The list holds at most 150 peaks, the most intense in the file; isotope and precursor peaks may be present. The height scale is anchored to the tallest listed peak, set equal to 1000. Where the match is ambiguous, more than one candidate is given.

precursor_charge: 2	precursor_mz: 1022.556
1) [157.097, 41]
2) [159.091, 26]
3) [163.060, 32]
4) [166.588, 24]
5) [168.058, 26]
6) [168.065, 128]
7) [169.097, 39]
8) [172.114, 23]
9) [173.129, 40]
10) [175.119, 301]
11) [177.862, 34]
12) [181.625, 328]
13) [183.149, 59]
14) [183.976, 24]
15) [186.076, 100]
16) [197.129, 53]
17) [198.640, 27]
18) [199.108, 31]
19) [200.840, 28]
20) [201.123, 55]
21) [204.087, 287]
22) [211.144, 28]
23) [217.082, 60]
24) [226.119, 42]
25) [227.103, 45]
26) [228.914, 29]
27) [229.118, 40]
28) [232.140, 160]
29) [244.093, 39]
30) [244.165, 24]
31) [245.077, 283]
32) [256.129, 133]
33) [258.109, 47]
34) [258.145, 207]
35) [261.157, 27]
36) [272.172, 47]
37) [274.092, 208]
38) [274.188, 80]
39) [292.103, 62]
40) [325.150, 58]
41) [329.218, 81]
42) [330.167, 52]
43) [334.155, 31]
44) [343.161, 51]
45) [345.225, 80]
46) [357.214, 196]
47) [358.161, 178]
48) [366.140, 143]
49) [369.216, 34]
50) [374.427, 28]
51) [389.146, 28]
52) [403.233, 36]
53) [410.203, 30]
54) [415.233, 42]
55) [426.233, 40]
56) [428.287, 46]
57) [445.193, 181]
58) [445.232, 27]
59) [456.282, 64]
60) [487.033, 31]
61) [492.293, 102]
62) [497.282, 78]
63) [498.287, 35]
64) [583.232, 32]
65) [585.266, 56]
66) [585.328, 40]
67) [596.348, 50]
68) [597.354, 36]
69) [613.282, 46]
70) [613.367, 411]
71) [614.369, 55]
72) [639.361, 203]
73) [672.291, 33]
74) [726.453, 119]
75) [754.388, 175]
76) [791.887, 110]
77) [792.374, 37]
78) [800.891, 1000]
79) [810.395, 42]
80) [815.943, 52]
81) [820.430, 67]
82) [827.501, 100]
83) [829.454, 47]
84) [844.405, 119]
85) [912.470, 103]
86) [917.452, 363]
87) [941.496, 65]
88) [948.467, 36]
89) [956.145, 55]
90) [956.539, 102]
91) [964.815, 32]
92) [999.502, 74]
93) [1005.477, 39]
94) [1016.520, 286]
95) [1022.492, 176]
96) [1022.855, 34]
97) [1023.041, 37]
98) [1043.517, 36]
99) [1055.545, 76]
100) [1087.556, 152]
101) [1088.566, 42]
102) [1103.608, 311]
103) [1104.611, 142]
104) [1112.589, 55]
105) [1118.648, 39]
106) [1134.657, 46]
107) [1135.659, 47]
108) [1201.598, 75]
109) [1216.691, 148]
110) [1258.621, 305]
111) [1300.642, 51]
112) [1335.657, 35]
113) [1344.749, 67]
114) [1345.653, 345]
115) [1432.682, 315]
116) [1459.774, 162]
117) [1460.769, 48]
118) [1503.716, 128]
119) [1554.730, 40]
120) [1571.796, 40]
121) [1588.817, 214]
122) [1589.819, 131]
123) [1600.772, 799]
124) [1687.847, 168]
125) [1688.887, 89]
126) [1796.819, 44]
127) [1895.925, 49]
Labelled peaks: 175.119 y1, 274.188 y2, 403.233 y3, 613.367 y5, 726.453 y6, 827.501 y7, 956.539 y8, 1103.608 y9, 1216.691 y10, 1344.749 y11, 1459.774 y12, 1588.817 y13, 258.145 b3, 357.214 b4, 456.282 b5, 585.328 b6, 941.496 b9, 596.348 y5-NH3, 1571.796 y13-NH3, 810.395 b8-H2O, 1300.642 b12-H2O, 329.218 a4, 428.287 a5, 597.354 y5-NH3 isotope, 614.369 y5 isotope, 1104.611 y9 isotope, 1460.769 y12 isotope, 1589.819 y13 isotope
Match: SGLVVEDQLFETLPLEVR
P(correct): 99%
Elemental formula: C92H150N22O30 | Intensity explained: 25% | Backbone bonds with an ion: 14 of 17 | Protein: Volume-regulated anion channel subunit LRRC8D (Lrrc8d, A0A061HWP9) | Residues: 823-840 | Protein's organism: Cricetulus griseus | Measured neutral mass: 2043.097 Da
Probable co-eluting peptide: DELSPASSGNAVYDFFIGR (2+, m/z 1022.99): 232.140 y2, 245.077 b2, 345.225 y3, 358.161 b3, 445.193 b4, 492.293 y4, 613.282 b6, 639.361 y5, 754.388 y6, 917.452 y7, 1016.520 y8, 1087.556 y9, 1201.598 y10, 1258.621 y11, 1345.653 y12, 1432.682 y13, 1503.716 y14, 1600.772 y15

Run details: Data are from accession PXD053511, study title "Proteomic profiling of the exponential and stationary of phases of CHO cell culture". The sample was prepared from Cricetulus griseus. Conditions of this sample: strain: CHO-K1GS (non-antibody producing); material: cell pellet; medium: CD FortiCHO with 4 mM L-glutamine; treatment: cycloheximide before harvest; dose: 100 µg/ml for 5 min; time: 96 h (exponential phase). The digesting enzyme was trypsin. MS/MS on Orbitrap Eclipse, fragmentation by HCD.